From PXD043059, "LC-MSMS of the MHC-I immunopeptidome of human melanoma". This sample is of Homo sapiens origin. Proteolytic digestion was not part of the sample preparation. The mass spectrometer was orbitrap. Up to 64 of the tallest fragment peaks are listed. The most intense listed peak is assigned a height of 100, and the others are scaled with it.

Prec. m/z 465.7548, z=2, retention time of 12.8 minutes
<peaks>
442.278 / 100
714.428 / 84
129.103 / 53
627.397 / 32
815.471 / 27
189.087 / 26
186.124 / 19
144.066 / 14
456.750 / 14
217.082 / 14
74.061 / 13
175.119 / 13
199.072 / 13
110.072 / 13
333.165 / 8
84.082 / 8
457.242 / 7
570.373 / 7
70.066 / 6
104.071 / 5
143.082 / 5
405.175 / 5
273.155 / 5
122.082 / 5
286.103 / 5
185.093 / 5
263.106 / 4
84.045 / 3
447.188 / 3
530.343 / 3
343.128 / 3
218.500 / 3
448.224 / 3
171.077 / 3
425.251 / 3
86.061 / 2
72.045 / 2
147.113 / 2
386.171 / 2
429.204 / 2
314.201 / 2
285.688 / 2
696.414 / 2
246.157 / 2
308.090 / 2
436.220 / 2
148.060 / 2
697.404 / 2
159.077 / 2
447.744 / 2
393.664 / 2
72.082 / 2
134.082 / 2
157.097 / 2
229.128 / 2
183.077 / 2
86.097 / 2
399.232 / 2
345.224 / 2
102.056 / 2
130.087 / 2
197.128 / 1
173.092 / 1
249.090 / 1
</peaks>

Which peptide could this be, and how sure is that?
DTSGKPVAR (confident, 99%)

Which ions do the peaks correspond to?
175.119 → y1
246.157 → y2
345.224 → y3
442.278 → y4
570.373 → y5
285.688 → y5 2+
627.397 → y6
314.201 → y6 2+
714.428 → y7
815.471 → y8
217.082 → b2
229.128 → y2-NH3
425.251 → y4-NH3
696.414 → y7-H2O
697.404 → y7-NH3
399.232 → y8-H2O 2+
199.072 → b2-H2O
286.103 → b3-H2O
343.128 → b4-H2O
189.087 → a2
456.750 → prec-H2O 2+
457.242 → prec-NH3 2+
186.124 → int GK
197.128 → int PV
273.155 → int SGK
70.066 → immonium P
72.082 → immonium V
74.061 → immonium T
84.082 → immonium K-NH3

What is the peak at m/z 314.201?
That peak, m/z 314.201, is y6 2+: the last 6 residues (GKPVAR), charge 2+.

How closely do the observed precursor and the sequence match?
The calculated m/z comes out at 465.7538, for an error of +2.2 ppm.

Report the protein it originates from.
Phosphatidylinositol 4-phosphate 3-kinase C2 domain-containing subunit beta (PIK3C2B, O00750), residues 268 to 276.